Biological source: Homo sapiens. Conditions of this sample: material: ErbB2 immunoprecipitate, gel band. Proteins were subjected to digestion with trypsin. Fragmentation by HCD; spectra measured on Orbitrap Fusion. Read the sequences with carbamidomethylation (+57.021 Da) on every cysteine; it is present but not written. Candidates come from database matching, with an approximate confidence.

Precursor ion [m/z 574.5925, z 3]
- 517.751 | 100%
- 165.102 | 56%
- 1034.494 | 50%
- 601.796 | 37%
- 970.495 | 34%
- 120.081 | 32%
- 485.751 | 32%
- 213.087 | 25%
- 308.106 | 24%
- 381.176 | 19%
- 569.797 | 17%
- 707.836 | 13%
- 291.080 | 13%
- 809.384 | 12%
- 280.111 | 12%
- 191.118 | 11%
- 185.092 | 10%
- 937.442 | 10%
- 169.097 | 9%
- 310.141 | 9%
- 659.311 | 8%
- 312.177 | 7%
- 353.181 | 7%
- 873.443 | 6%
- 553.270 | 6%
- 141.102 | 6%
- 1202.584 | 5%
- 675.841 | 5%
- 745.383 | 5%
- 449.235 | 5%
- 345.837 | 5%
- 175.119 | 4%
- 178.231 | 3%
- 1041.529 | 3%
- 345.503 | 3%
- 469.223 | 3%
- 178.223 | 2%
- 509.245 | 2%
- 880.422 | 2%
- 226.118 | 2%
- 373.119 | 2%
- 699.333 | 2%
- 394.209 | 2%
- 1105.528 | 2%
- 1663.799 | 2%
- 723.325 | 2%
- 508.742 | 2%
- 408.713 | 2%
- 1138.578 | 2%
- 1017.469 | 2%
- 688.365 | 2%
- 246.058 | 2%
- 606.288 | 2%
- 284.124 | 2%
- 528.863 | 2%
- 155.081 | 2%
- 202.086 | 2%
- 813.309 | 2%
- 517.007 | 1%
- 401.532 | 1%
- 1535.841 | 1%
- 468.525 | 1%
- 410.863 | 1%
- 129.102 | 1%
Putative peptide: FCPDPAPGAGGM[+15.9949]VHHR
Confidence: 0.99
Modifications: oxidation on M12
Elemental formula: C73H108N24O21S2
Calculated mass: 1720.7562 Da
Mass error: -0.3 ppm
Explained intensity: 80%
Species: Homo sapiens
Observed mass: 1720.756 Da
Cleavage: one end was not made by the enzyme
Peak labels:
175.12 → y(1)
312.18 → y(2)
449.24 → y(3)
809.38 → y(7)
880.42 → y(8)
937.44 → y(9)
469.22 → y(9) 2+
1034.49 → y(10)
517.75 → y(10) 2+
1105.53 → y(11)
553.27 → y(11) 2+
1202.58 → y(12)
601.80 → y(12) 2+
659.31 → y(13) 2+
707.84 → y(14) 2+
308.11 → b(2)
688.37 → y(6)-CH4SO
745.38 → y(7)-CH4SO
873.44 → y(9)-CH4SO
970.50 → y(10)-CH4SO
1017.47 → y(10)-NH3
485.75 → y(10)-CH4SO 2+
1041.53 → y(11)-CH4SO
569.80 → y(12)-CH4SO 2+
675.84 → y(14)-CH4SO 2+
280.11 → a(2)
141.10 → int. PA-CO
155.08 → int. PG
169.10 → int. PA
185.09 → int. PD-CO
213.09 → int. PD
226.12 → int. APG
284.12 → int. DPA
310.14 → int. PDP
373.12 → int. CPD
381.18 → int. PDPA
394.21 → int. PAPGA
120.08 → F immonium